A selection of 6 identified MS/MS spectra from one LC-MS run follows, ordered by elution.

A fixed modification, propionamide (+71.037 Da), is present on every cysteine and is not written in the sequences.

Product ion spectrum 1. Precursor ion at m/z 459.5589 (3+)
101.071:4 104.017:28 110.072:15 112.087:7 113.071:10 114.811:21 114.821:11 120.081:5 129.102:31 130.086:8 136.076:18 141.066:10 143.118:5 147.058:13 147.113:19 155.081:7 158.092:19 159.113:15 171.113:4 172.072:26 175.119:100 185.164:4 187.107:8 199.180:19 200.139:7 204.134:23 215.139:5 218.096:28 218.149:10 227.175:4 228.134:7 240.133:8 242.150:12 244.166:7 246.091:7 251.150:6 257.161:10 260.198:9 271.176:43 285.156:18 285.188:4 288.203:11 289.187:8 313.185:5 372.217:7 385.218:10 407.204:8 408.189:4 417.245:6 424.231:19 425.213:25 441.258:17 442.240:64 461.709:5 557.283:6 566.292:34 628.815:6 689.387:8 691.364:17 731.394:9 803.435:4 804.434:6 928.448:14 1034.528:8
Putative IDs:
1. CAPGYIREPDGK 90%
Assignments:
  566.292 y10^2
  129.102 y1-H2O
  218.096 a2
  204.134 y2
  147.113 y1
  136.076 immonium Y
  147.058 a1
  130.086 y1-NH3
  1034.528 y9
  187.107 y2-NH3
  246.091 b2
  112.087 immonium R-NH3
  557.283 y10-H2O^2

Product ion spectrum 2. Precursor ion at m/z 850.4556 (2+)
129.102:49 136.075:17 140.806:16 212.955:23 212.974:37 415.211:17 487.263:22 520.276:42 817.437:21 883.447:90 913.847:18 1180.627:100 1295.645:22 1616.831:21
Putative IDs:
1. IYKDPSLPGLEPSQR 90%
Assignments:
  1180.627 y11
  883.447 y8
  520.276 b4
  1295.645 y12
  487.263 y4
  817.437 b7
  136.075 immonium Y

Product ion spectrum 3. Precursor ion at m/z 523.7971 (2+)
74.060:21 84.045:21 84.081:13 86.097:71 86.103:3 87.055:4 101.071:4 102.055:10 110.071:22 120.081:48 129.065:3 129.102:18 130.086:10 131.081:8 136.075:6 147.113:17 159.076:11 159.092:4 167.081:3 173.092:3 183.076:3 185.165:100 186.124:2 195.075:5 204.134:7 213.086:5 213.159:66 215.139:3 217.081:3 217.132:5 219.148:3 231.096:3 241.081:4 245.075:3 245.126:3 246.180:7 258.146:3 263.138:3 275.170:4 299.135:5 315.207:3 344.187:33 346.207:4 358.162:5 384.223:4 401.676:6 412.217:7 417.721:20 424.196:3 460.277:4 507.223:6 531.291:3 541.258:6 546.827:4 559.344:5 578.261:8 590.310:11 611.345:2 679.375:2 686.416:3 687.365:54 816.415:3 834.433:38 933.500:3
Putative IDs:
1. LVFPSNLEK 99%
Assignments:
  185.165 a2
  86.097 immonium L/I
  213.159 b2
  687.365 y6
  120.081 immonium F
  834.433 y7
  344.187 y6^2
  84.045 immonium E-H2O
  417.721 y7^2
  129.102 y1-H2O
  147.113 y1
  84.081 immonium K-NH3
  590.310 y5
  130.086 y1-NH3
  102.055 immonium E
  412.217 internal PSNL
  541.258 internal PSNLE
  299.135 internal PSN
  217.132 internal FP-CO
  87.055 immonium N
  245.126 internal FP
  816.415 y7-H2O
  258.146 y2-H2O
  933.500 y8

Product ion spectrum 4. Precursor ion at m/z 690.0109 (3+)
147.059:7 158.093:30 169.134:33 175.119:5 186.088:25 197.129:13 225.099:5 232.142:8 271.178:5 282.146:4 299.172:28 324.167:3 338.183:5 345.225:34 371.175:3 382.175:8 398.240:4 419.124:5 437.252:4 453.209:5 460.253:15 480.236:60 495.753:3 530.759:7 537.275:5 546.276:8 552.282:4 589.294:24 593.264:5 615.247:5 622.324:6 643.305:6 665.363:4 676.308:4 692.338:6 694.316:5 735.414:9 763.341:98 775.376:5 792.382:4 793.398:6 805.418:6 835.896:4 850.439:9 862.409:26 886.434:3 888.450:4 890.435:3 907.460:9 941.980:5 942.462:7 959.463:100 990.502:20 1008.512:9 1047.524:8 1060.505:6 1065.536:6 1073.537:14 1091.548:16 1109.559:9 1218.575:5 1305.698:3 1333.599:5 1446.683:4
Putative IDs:
1. NALVSHLDGTTPVCEDIGR 99%
Assignments:
  959.463 y8
  763.341 y6
  480.236 y8^2
  345.225 y3
  169.134 internal PV-CO
  158.093 a2
  299.172 b3
  862.409 y7
  186.088 b2
  589.294 y5
  990.502 b10-H2O
  1091.548 b11-H2O
  460.253 y4
  197.129 internal PV
  1109.559 b11
  850.439 b8
  735.414 b7
  1008.512 b10
  907.460 b9
  232.142 y2
  382.175 y6^2
  546.276 b11-H2O^2
  530.759 y9^2
  622.324 b6
  1060.505 y9
  453.209 internal SHLD
  419.124 internal CED
  175.119 y1
  225.099 internal SH
  1333.599 y12
  941.980 y17^2
  615.247 internal PVCED
  338.183 internal SHL
  271.178 a3
  1218.575 y11
  437.252 internal LVSH
  398.240 b4
  835.896 y15^2
  1446.683 y13
  792.382 y14^2
  282.146 b3-NH3
  324.167 internal VSH
  495.753 b10-H2O^2
  371.175 internal PVC
  890.435 b9-NH3

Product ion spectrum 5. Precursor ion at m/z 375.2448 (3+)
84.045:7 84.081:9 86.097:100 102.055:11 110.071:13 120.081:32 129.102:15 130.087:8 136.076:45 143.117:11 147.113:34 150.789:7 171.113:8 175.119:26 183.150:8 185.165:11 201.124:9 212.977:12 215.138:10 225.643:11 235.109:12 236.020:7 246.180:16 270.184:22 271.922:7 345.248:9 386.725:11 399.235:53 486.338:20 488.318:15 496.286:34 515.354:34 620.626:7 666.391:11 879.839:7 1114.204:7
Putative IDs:
1. RLEPLGIVVK 99%
Assignments:
  86.097 immonium L/I
  399.235 b3
  515.354 y5
  496.286 b4
  147.113 y1
  246.180 y2
  129.102 y1-H2O
  666.391 b6
  143.117 internal LG-CO
  102.055 immonium E
  84.081 immonium K-NH3
  345.248 y3
  130.087 y1-NH3
  171.113 internal LG
  84.045 immonium E-H2O

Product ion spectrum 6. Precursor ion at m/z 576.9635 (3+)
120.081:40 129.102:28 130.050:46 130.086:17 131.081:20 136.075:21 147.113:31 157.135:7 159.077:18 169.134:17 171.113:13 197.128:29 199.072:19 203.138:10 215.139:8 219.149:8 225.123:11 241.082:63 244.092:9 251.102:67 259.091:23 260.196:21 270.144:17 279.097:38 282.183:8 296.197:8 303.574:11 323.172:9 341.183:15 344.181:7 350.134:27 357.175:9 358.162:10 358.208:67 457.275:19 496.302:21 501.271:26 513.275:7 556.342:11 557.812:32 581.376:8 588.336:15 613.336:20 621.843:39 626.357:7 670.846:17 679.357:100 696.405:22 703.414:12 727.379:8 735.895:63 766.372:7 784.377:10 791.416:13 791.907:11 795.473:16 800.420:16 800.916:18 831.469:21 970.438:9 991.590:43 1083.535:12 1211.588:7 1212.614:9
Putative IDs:
1. (+42.01)-SELDQLRQEAEQLK 99%
Assignments:
  679.357 y11^2
  735.895 y12^2
  241.082 b2-H2O
  130.050 b1
  621.843 y10^2
  557.812 y9^2
  147.113 y1
  129.102 y1-H2O
  501.271 y8^2
  259.091 b2
  260.196 y2
  613.336 y10-NH3^2
  800.916 y13^2 iso1
  670.846 y11-NH3^2
  130.086 y1-NH3
  800.420 y13^2
  588.336 y5
  791.416 y13-H2O^2
  791.907 y13-NH3^2
  358.162 internal ELD
  357.175 internal LDQ
  244.092 internal DQ
  727.379 y12-NH3^2
  513.275 internal DQLR
  344.181 a3
Probably mixed in: DYAVSTVPVVDALHLK/3 at m/z 576.32, with b2 279.097, b3 350.134, y5 581.376, y6 696.405, y7 795.473, y9 991.590

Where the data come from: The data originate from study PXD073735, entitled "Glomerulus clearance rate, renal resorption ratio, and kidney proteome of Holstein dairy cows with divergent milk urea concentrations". Origin (species): Bos taurus. Conditions of this sample: strain: German Holstein; material: kidney cortex and medulla; medium: total mixed ration, 15% crude protein. Digestion of the proteins employed trypsin. Instrument used: Q Exactive HF.